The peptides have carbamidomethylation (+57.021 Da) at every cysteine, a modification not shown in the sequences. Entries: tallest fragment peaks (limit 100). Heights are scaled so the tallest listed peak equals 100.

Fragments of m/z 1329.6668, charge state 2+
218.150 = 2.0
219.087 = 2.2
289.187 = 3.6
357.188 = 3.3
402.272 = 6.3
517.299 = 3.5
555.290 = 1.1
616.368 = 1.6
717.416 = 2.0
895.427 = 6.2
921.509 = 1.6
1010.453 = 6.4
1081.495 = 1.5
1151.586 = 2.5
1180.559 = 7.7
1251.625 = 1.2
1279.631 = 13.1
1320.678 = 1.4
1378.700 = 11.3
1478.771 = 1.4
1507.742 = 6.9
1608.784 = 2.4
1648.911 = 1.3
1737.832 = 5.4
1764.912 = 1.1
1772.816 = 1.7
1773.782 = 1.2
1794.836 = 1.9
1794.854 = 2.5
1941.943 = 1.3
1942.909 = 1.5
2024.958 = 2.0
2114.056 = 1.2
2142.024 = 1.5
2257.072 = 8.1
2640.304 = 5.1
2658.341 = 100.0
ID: RAEPTGPADDAVVVETEGFTVDLAAK (confidence 0.99)
PTMs: none | Formula: C115H184N30O42 | Calculated mass: 2657.3184 Da | Precursor error: +0.2 ppm | Bonds covered: 19 of 25 | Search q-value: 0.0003 | From protein: KDP operon transcriptional regulatory protein KdpE (kdpE, A0ABY3YXN5)
Assigned peaks:
  2658.34 prec
  1279.63 b13
  1378.70 b14
  2257.07 b22
  1180.56 b12
  1507.74 b15
  1010.45 b10
  402.27 y4
  895.43 b9
  1737.83 b17
  289.19 y3
  517.30 y5
  357.19 b3
  1794.85 b18
  1151.59 y11
  1608.78 b16
  218.15 y2
  717.42 y7
  2024.96 b20-18
  616.37 y6
  921.51 y9
  1081.50 b11
  2142.02 b21
  1478.77 y14
  2114.06 a21
  1251.63 y25^2+
  555.29 b5

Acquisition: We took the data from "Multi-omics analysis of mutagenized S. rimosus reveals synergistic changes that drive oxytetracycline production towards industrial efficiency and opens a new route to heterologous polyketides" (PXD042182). Material from Streptomyces rimosus subsp. rimosus was analysed. Recorded for this sample: material: cells. Enzyme used for proteolysis: trypsin. Acquisition instrument: Q Exactive HF. These are deconvoluted peaks, so an ion of higher charge, the precursor included, can appear at its 1+ m/z.